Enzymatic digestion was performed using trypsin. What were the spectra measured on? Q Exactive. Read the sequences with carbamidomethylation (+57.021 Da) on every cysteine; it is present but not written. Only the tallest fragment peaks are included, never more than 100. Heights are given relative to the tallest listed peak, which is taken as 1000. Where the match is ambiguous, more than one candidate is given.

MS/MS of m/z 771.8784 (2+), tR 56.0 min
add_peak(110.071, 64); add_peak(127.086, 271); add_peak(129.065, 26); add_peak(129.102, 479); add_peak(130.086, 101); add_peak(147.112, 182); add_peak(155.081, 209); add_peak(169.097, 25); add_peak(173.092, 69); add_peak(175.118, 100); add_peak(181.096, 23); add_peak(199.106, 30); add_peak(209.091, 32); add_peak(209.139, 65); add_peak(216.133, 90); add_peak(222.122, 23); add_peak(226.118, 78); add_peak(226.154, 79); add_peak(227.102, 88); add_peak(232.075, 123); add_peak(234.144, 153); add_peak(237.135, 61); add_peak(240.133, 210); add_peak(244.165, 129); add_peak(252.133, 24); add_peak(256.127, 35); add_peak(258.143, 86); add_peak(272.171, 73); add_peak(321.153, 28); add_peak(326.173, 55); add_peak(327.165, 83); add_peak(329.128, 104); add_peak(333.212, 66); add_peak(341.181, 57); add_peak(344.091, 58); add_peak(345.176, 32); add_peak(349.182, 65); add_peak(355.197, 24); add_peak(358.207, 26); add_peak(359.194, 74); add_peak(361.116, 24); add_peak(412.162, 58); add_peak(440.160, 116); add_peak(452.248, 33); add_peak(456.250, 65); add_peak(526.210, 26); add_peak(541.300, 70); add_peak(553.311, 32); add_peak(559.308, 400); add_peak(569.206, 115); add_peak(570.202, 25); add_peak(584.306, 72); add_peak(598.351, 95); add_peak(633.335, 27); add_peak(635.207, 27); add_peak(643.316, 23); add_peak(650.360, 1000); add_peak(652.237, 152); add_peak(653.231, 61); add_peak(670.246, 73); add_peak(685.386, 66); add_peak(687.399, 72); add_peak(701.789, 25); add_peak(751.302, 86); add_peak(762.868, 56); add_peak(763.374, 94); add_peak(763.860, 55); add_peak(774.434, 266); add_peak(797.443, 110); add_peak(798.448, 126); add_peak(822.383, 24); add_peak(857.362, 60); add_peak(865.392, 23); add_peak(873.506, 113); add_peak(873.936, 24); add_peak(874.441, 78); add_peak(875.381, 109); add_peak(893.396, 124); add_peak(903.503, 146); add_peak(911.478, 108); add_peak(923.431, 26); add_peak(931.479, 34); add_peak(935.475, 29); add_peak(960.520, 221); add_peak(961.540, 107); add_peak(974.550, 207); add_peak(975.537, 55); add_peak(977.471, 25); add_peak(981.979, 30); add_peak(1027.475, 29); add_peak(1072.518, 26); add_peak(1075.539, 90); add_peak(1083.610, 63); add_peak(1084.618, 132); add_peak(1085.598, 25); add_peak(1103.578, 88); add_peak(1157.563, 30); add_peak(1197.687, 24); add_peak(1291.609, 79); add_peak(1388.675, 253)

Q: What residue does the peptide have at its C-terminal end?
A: R, arginine.

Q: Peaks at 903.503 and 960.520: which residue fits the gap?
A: Difference 57.017, in line with glycine (G) (residue mass 57.021).

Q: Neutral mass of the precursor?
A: Computed: 1541.742 Da. Method: (m/z − 1.00728) × 2.

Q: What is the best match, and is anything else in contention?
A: GPPSEDGPGVPPPSPR (confidence 0.99)

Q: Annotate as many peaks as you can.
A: 175.118 = y1, 272.171 = y2, 456.250 = y4, 553.311 = y5, 650.360 = y6, 903.503 = y9, 452.248 = y9++, 960.520 = y10, 1075.539 = y11, 1291.609 = y13, 1388.675 = y14, 155.081 = b2, 252.133 = b3, 893.396 = b10, 633.335 = y6-NH3, 321.153 = b4-H2O, 875.381 = b10-H2O, 127.086 = a2, 762.868 = parent-H2O++, 763.374 = parent-NH3++, 526.210 = internal PPSED

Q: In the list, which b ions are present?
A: b2, b3 and b10.

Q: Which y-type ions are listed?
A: y1, y2, y4, y5, y6, y9, y10, y11, y13 and y14.

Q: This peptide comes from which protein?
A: SH3 and multiple ankyrin repeat domains protein 1 (SHANK1, F7HHF0, Macaca mulatta), residues 1511 to 1526.

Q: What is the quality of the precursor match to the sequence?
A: The computed m/z is 771.8810; the error is therefore -3.4 ppm.